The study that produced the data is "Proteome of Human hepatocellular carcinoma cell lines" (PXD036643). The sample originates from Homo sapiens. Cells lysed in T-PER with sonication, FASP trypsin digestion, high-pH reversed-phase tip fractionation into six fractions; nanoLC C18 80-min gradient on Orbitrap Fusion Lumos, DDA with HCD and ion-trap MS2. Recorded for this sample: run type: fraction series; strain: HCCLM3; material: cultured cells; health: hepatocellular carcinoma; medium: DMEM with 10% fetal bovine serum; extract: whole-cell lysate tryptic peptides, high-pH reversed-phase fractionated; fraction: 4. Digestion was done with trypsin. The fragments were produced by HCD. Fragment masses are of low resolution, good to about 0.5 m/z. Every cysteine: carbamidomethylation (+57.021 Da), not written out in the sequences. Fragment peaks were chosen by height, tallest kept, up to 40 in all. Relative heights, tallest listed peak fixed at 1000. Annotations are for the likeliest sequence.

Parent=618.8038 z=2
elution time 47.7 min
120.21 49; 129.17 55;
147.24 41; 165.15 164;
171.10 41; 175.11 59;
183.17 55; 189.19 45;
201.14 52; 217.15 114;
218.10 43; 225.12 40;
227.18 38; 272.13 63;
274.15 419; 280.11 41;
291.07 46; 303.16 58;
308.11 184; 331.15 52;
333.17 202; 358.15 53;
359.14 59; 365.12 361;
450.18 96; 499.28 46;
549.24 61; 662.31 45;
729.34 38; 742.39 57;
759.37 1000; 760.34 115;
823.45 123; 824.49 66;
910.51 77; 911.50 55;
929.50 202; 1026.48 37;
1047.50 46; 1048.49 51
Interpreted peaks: 175.11 is y1, 280.11 is a2, 291.07 is b2-NH3, 308.11 is b2, 333.17 is y3, 365.12 is b3, 450.18 is a4, 549.24 is y5, 662.31 is y6, 742.39 is y7-NH3, 759.37 is y7, 760.34 is y7 13C, 929.50 is y9
Putative peptide: FCGIPITDTGR [almost certain]
Molecular formula: C53H85N15O17S
Error: -3.1 ppm
Explained intensity: 56%
Source protein: Inosine-5'-monophosphate dehydrogenase 2 (IMPDH2, P12268)
Species: Homo sapiens
Order not fixed by the main ion series: F1-C2, T7-D8, T9-G10